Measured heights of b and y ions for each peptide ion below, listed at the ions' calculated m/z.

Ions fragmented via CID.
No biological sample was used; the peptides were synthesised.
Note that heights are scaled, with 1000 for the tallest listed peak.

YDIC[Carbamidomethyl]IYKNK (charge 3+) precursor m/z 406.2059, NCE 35
469.760 <1000> = y7++; 527.273 <603> = y8++; 279.098 <116> = b2; 413.218 <80> = y6++; 552.212 <48> = b4;
552.314 <48> = y4; 665.296 <38> = b5; 665.398 <38> = y5; 147.113 <32> = y1; 389.251 <32> = y3;
535.752 <16> = b8++; 333.203 <13> = y5++; 276.661 <13> = y4++; 261.156 <11> = y2; 825.429 <11> = y6;
392.182 <10> = b3; 956.455 <3> = b7; 478.731 <3> = b7++; 828.360 <3> = b6; 131.081 <2> = y2++;
195.129 <2> = y3++; 938.513 <1> = y7; 1053.540 <1> = y8

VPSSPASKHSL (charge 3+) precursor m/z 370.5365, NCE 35
505.767 <1000> = y10++; 457.241 <218> = y9++; 197.128 <36> = b2; 489.754 <20> = b10++; 446.238 <15> = b9++;
219.134 <13> = y2; 571.320 <12> = y5; 413.725 <9> = y8++; 356.193 <7> = y3; 739.410 <6> = y7;
286.164 <3> = y5++; 468.245 <3> = b5; 484.288 <3> = y4; 642.357 <3> = y6; 370.208 <3> = y7++;
826.442 <2> = y8; 539.282 <2> = b6; 132.102 <2> = y1; 284.160 <2> = b3; 371.193 <2> = b4;
754.409 <1> = b8; 242.648 <1> = y4++; 626.314 <1> = b7; 110.071 <1> = H immonium; 913.474 <1> = y9

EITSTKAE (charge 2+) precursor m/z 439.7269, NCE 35
318.664 <1000> = y6++; 535.272 <753> = y5; 636.320 <667> = y6; 448.240 <652> = y4; 347.193 <456> = y3;
148.060 <312> = y1; 219.098 <267> = y2; 243.134 <152> = b2; 344.182 <110> = b3; 731.393 <82> = b7;
660.356 <31> = b6; 366.200 <24> = b7++; 532.261 <24> = b5; 375.206 <15> = y7++; 330.682 <14> = b6++;
224.624 <4> = y4++; 268.140 <4> = y5++; 749.404 <3> = y7

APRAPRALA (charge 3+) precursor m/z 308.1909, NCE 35
417.259 <1000> = b8++; 426.264 <500> = y8++; 377.738 <57> = y7++; 360.717 <25> = b7++; 325.198 <25> = b3;
90.055 <15> = y1; 264.169 <11> = y5++; 198.621 <10> = b4++; 527.330 <10> = y5; 396.235 <8> = b4;
203.139 <6> = y2; 430.277 <5> = y4; 247.148 <4> = b5++; 169.097 <3> = b2; 163.103 <3> = b3++;
274.176 <2> = y3; 598.367 <1> = y6; 299.687 <1> = y6++; 493.288 <1> = b5

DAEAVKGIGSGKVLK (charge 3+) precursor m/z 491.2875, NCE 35
643.396 <1000> = y13++; 578.874 <647> = y12++; 543.356 <537> = y11++; 688.435 <306> = y7; 429.774 <259> = y9++;
344.721 <217> = y7++; 678.914 <184> = y14++; 671.336 <174> = b7; 187.071 <158> = b2; 663.375 <154> = b14++;
316.114 <135> = b3; 316.211 <135> = y6++; 631.414 <125> = y6; 544.382 <97> = y5; 387.151 <96> = b4;
858.541 <92> = y9; 784.420 <81> = b8; 464.740 <81> = b10++; 614.314 <68> = b6; 606.833 <68> = b13++;
359.265 <50> = y3; 841.441 <39> = b9; 401.263 <32> = y8++; 147.113 <32> = y1; 557.299 <32> = b12++;
392.714 <31> = b8++; 272.694 <31> = y5++; 421.224 <29> = b9++; 493.821 <29> = y10++; 336.172 <24> = b7++;
260.197 <21> = y2; 244.184 <19> = y4++; 801.519 <13> = y8; 986.636 <8> = y10; 928.473 <6> = b10;
486.219 <5> = b5; 1113.590 <4> = b12; 180.136 <4> = y3++; 1085.704 <1> = y11; 985.495 <1> = b11

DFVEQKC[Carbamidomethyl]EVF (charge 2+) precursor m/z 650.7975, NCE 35
568.258 <1000> = b9++; 518.724 <235> = b8++; 1036.440 <234> = b8; 554.228 <218> = y4; 1135.509 <170> = b9;
939.424 <107> = y7; 619.272 <67> = b5; 362.171 <63> = b3; 810.381 <60> = y6; 519.750 <54> = y8++;
263.103 <54> = b2; 682.323 <54> = y5; 491.214 <46> = b4; 265.155 <36> = y2; 1038.492 <30> = y8;
907.398 <20> = b7; 747.367 <19> = b6; 454.203 <9> = b7++; 593.284 <7> = y9++; 470.216 <4> = y7++;
394.197 <3> = y3; 374.187 <1> = b6++

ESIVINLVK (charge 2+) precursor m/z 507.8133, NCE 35
586.392 <1000> = y5; 473.308 <807> = y4; 685.461 <299> = y6; 246.181 <65> = y2; 399.776 <63> = y7++;
798.545 <56> = y7; 429.234 <50> = b4; 359.265 <50> = y3; 147.113 <35> = y1; 330.166 <33> = b3;
217.082 <23> = b2; 542.318 <17> = b5; 868.514 <16> = b8; 769.445 <12> = b7; 343.234 <10> = y6++;
656.361 <4> = b6; 443.292 <2> = y8++; 885.577 <2> = y8

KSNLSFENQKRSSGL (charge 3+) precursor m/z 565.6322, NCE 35
783.897 <1000> = y14++; 626.818 <139> = y11++; 775.442 <129> = y7; 740.381 <126> = y13++; 445.246 <97> = y8++;
683.360 <75> = y12++; 519.289 <43> = y5; 647.383 <37> = y6; 806.404 <34> = b7; 583.302 <28> = y10++;
889.485 <18> = y8; 782.397 <16> = b14++; 677.362 <16> = b6; 530.293 <12> = b5; 509.767 <10> = y9++;
443.261 <10> = b4; 388.225 <10> = y7++; 920.447 <9> = b8; 1018.528 <9> = y9; 324.195 <6> = y6++;
666.855 <5> = b11++; 216.134 <5> = b2; 363.187 <5> = y4; 710.371 <5> = b12++; 753.887 <4> = b13++;
524.757 <4> = b9++; 1252.628 <4> = y11; 1165.596 <4> = y10; 460.727 <3> = b8++; 189.123 <3> = y2;
276.155 <3> = y3; 1048.506 <3> = b9; 339.184 <2> = b6++; 403.706 <2> = b7++; 330.177 <1> = b3;
222.134 <1> = b4++; 1365.712 <1> = y12; 260.148 <1> = y5++; 1176.601 <1> = b10

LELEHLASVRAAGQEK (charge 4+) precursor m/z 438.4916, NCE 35
243.134 <1000> = b2; 508.778 <636> = y10++; 565.320 <626> = y11++; 633.849 <489> = y12++; 465.916 <479> = y13+++;
622.320 <173> = b5; 377.216 <158> = y11+++; 492.604 <129> = b14+++; 311.663 <106> = b5++; 698.371 <103> = y13++;
368.205 <102> = b6++; 380.209 <101> = y7++; 738.402 <77> = b14++; 535.618 <77> = b15+++; 403.724 <72> = b7++;
404.214 <59> = y3; 407.231 <52> = b11+++; 461.235 <48> = y4; 356.218 <44> = b3; 603.310 <33> = y6;
532.273 <32> = y5; 147.113 <29> = y1; 485.261 <26> = b4; 339.521 <21> = y10+++; 315.842 <20> = y9+++;
383.552 <18> = b10+++; 574.825 <17> = b10++; 645.862 <17> = b12++; 674.373 <16> = b13++; 449.917 <12> = b13+++;
610.343 <11> = b11++; 806.441 <10> = b7; 496.774 <9> = b9++; 447.240 <7> = b8++; 276.155 <6> = y2;
759.411 <6> = y7; 231.121 <6> = y4++; 735.404 <6> = b6; 286.831 <6> = y8+++; 473.259 <5> = y9++;
754.913 <4> = y14++; 1016.548 <2> = y10; 253.808 <1> = y7+++; 992.541 <1> = b9; 802.923 <1> = b15++;
945.511 <1> = y9; 819.434 <1> = y15++

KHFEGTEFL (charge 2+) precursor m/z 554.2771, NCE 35
488.730 <1000> = b8++; 829.384 <409> = b7; 279.170 <232> = y2; 976.452 <163> = b8; 413.230 <128> = b3;
542.272 <127> = b4; 842.393 <121> = y7; 415.196 <94> = b7++; 700.341 <90> = b6; 695.325 <82> = y6;
266.161 <80> = b2; 599.294 <28> = b5; 408.213 <21> = y3; 566.282 <19> = y5; 979.452 <16> = y8;
509.261 <16> = y4; 350.674 <11> = b6++; 271.640 <1> = b4++

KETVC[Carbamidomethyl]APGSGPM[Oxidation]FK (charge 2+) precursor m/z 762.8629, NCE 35
836.397 <1000> = y8; 689.329 <427> = b6; 1067.465 <413> = y10; 907.434 <317> = y9; 1267.581 <166> = y12;
843.403 <136> = b8; 618.292 <115> = b5; 595.291 <104> = y5; 458.261 <101> = b4; 1166.533 <99> = y11;
930.435 <93> = b9; 739.344 <85> = y7; 1396.624 <79> = y13; 258.145 <78> = b2; 698.815 <76> = y13++;
682.323 <56> = y6; 538.269 <55> = y4; 987.456 <53> = b10; 294.181 <48> = y2; 1378.613 <45> = b13;
1231.545 <42> = b12; 359.193 <31> = b3; 441.217 <30> = y3; 616.276 <26> = b12++; 786.381 <21> = b7;
534.236 <18> = y10++; 583.770 <16> = y11++; 542.758 <15> = b11++; 422.205 <14> = b8++; 634.294 <13> = y12++;
454.221 <13> = y9++; 1084.509 <11> = b11; 370.176 <6> = y7++

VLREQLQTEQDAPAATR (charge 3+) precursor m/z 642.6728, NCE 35
515.294 <1000> = y5; 706.362 <724> = b12++; 613.330 <477> = b10++; 670.844 <430> = b11++; 701.358 <422> = y7;
829.416 <402> = y8; 549.301 <368> = b9++; 586.331 <296> = y6; 867.505 <222> = b7; 626.362 <179> = b5;
530.257 <142> = y10++; 258.150 <125> = y5++; 415.212 <123> = y8++; 739.446 <118> = b6; 1097.595 <84> = b9;
434.256 <84> = b7++; 594.286 <83> = y11++; 958.459 <77> = y9; 1059.506 <77> = y10; 968.552 <68> = b8;
825.926 <67> = b15++; 484.780 <63> = b8++; 276.167 <50> = y2; 857.429 <49> = y15++; 347.204 <48> = y3;
479.733 <48> = y9++; 418.241 <43> = y4; 790.407 <41> = b14++; 369.261 <37> = b3; 1411.718 <36> = b12;
754.889 <32> = b13++; 370.227 <31> = b6++; 498.303 <26> = b4; 779.379 <23> = y14++; 876.450 <20> = b16++;
650.828 <20> = y12++; 213.160 <18> = b2; 293.669 <13> = y6++; 351.182 <9> = y7++; 185.134 <8> = b3++;
1340.680 <7> = b11; 1225.654 <7> = b10; 1187.565 <5> = y11; 1300.649 <1> = y12